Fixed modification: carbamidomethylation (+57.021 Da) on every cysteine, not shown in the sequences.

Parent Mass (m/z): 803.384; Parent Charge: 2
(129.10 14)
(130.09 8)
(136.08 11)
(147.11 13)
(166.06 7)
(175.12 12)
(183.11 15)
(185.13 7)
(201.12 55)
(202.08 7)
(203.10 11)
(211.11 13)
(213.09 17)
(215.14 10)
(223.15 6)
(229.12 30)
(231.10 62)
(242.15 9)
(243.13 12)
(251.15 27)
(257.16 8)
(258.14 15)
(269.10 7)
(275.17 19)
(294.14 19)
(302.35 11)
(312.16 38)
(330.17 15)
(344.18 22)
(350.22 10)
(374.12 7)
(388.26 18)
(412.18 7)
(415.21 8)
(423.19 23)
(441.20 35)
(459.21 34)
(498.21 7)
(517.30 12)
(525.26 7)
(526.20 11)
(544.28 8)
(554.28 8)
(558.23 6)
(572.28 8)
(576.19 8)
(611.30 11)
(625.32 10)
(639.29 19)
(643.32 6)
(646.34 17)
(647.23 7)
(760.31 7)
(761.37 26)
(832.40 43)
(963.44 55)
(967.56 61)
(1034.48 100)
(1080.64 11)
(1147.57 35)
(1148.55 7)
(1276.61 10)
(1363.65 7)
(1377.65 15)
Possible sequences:
1. EVTEIAMADEEIQK 99%
Modifications: none
Elemental formula: C67H112N16O27S
Matched intensity: 69%
Bonds covered: 12 of 13
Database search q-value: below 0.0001
Protein: Stress-induced-phosphoprotein 1/ putative TPR repeat family protein (QR46_0123, A0A132P0E7)
Position in protein: 528-541
Protein's organism: Giardia duodenalis
Observed mass: 1604.753 Da
Order not fixed by the main ion series: E1-V2
Interpreted peaks: 129.10 = y(1)-H2O, 130.09 = y(1)-NH3, 147.11 = y(1), 185.13 = internal IA, 201.12 = a(2), 203.10 = internal TE-CO, 211.11 = b(2)-H2O, 213.09 = internal TE-H2O, 215.14 = internal EI-CO, 229.12 = b(2), 231.10 = internal TE, 242.15 = internal IQ, 243.13 = internal EI, 257.16 = y(2)-H2O, 258.14 = y(2)-NH3, 275.17 = y(2), 312.16 = b(3)-H2O, 330.17 = b(3), 344.18 = internal TEI, 374.12 = internal DEE, 388.26 = y(3), 441.20 = b(4)-H2O, 459.21 = b(4), 517.30 = y(4), 554.28 = b(5)-H2O, 625.32 = b(6)-H2O, 646.34 = y(5), 761.37 = y(6), 832.40 = y(7), 963.44 = y(8), 1034.48 = y(9), 1147.57 = y(10), 1276.61 = y(11), 1377.65 = y(12)

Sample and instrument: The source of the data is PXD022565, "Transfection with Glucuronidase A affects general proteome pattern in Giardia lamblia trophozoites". Taxonomy: Giardia duodenalis assemblage B. The study tests how stable transfection with a plasmid expressing a foreign gene (E. coli glucuronidase A, GusA, with a puromycin resistance marker) changes the whole proteome of Giardia lamblia WBC6 trophozoites. Untransfected and GusA-transfected trophozoites were compared by label-free shotgun proteomics with three biological replicates each and three repeat injections. For digestion, trypsin was used. Instrument and fragmentation method: Q Exactive HF, HCD.